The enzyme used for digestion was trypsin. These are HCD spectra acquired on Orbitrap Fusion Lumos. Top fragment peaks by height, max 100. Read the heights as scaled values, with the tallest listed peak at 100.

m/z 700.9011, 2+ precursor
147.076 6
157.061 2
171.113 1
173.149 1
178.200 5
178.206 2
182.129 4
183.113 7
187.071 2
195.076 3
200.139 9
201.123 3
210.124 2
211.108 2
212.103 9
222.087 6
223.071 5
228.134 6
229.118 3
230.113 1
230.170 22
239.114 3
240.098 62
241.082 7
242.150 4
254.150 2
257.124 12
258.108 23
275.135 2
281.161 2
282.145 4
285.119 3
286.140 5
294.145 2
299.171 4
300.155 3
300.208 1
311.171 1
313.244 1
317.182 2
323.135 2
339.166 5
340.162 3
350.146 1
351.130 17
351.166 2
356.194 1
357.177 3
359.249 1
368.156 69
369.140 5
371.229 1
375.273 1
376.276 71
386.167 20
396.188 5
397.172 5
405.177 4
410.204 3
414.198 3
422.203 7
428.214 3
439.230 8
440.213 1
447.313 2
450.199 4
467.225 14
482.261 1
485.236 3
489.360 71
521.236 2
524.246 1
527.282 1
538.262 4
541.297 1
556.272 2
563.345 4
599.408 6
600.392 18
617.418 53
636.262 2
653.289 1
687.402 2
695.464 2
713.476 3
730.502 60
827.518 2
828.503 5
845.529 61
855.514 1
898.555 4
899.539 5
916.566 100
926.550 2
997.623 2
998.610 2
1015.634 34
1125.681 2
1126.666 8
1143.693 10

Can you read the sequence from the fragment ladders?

Given a precursor m/z of 700.9011 and a charge of 2+, the neutral mass equals 1399.788 Da.

The y series is read from the C-terminus and starts from water plus a proton (19.018):
y1 376.276: +357.258 = K(+229.16)
y2 489.360: +113.084 = L/I
y3 617.418: +128.058 = Q
y4 730.502: +113.084 = L/I
y5 845.529: +115.027 = D
y6 916.566: +71.037 = A
y7 1015.634: +99.068 = V
y8 1143.693: +128.059 = Q
Going from the last y ion to the whole peptide (MH+): 257.10 = a gap that could be A + W, or C(+57.02) + P, or E + Q

b ions read from the N-terminal end; the starting point is a proton (1.007):
b2 258.108: +257.101 = a gap that could be A + W, or C(+57.02) + P, or E + Q
b3 386.167: +128.059 = Q
b4 485.236: +99.069 = V
b5 556.272: +71.036 = A

Partial sequence: [gap 257.101]QVADLQLK[+229.1629]. Each L may be isoleucine.

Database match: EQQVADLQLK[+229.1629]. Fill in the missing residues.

Gap 257.101 -> EQ (257.101)
Whole peptide: calculated 1399.787 Da, measured 1399.788.

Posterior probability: 0.99
Marked peaks:
- int. VA, 171.113
- int. AD, 187.071
- int. QV-CO, 200.139
- int. DL-CO, 201.123
- int. QV, 228.134
- int. DL, 229.118
- a2, 230.113
- tag ion, 230.170
- b2-H2O, 240.098
- b2-NH3, 241.082
- int. LQ, 242.150
- int. QQ, 257.124
- b2, 258.108
- int. VAD, 286.140
- int. QVA, 299.171
- int. ADL, 300.155
- int. QQV, 356.194
- int. DLQ, 357.177
- y1-NH3, 359.249
- b3-H2O, 368.156
- b3-NH3, 369.140
- y1, 376.276
- b3, 386.167
- int. QVAD, 414.198
- int. ADLQ, 428.214
- b4-H2O, 467.225
- b4, 485.236
- y2, 489.360
- b5-H2O, 538.262
- b5, 556.272
- y8-H2O++, 563.345
- y3-H2O, 599.408
- y3-NH3, 600.392
- y3, 617.418
- b6-H2O, 653.289
- y4-NH3, 713.476
- y4, 730.502
- y5-H2O, 827.518
- y5-NH3, 828.503
- y5, 845.529
- y6-H2O, 898.555
- y6-NH3, 899.539
- y6, 916.566
- y7-H2O, 997.623
- y7-NH3, 998.610
- y7, 1015.634
- y8-H2O, 1125.681
- y8-NH3, 1126.666
- y8, 1143.693